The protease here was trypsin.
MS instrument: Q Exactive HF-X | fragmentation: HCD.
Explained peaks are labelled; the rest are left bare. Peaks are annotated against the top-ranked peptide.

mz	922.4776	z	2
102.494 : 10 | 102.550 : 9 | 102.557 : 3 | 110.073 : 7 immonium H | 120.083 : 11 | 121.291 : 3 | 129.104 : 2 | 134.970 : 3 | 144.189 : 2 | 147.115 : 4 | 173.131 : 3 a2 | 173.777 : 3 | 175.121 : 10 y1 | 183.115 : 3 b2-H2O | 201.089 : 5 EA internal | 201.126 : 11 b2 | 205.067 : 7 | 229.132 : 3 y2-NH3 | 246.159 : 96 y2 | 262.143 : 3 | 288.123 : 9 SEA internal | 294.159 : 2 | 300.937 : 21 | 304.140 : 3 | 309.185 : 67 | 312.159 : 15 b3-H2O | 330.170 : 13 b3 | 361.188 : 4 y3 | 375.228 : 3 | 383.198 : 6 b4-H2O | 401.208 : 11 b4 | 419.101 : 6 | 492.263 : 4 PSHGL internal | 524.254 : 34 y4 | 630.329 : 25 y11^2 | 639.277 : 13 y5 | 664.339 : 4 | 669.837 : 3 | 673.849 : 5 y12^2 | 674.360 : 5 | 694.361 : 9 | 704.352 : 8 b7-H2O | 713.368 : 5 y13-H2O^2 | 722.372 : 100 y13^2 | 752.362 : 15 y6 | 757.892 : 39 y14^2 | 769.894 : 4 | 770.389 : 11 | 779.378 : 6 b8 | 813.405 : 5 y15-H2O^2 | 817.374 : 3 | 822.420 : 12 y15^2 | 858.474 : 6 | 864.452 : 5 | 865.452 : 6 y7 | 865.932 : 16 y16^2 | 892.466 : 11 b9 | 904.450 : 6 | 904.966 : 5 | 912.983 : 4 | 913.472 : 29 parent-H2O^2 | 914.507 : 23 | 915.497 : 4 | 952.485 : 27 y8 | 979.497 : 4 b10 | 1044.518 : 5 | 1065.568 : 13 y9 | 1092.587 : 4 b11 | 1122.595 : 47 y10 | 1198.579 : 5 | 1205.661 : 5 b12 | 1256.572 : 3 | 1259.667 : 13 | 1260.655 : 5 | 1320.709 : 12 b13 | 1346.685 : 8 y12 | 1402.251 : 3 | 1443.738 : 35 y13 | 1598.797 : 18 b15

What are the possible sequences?
* LSEAPSHGLSIIDYDAR, 0.99

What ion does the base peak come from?
The peak at m/z 722.372 is y13^2: the last 13 residues (PSHGLSIIDYDAR), charge 2+.

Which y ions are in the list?
y1, y2, y3, y4, y5, y6, y7, y8, y9, y10, y11, y12, y13, y14, y15 and y16.

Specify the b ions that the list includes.
b2, b3, b4, b8, b9, b10, b11, b12, b13 and b15.

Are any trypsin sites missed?
No.